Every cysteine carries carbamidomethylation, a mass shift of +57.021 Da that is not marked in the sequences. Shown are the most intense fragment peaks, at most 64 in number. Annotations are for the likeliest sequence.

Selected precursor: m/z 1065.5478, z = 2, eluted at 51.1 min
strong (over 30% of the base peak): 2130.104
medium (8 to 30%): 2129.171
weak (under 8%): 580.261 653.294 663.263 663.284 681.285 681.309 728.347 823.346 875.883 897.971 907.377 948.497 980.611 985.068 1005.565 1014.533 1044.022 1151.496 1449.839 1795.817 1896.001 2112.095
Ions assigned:
1449.839  y13
897.971  y16^2
1896.001  y17
948.497  y17^2
681.285  b6
907.377  b8
1151.496  b10
663.263  b6-H2O
2130.104  prec
Assignment: YATDETPELMPLTHVLATK
Confidence in the match: 90%
Close rivals: none in contention
Modified residues: none
Elemental formula: C95H152N22O31S
Theoretical neutral mass: 2129.0715 Da
Matched intensity: 77%
Bonds covered: 5 of 18
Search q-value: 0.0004
Neutral mass: 2129.081 Da

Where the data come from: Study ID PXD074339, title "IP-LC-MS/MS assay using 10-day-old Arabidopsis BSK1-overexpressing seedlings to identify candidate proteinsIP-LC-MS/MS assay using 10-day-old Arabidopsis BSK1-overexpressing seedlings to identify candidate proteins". The biological material was derived from Arabidopsis thaliana. Recorded for this sample: material: seedlings; time: 10 days; extract: anti-GFP immunoprecipitation. Enzyme: trypsin. Acquired on timsTOF Pro with CID.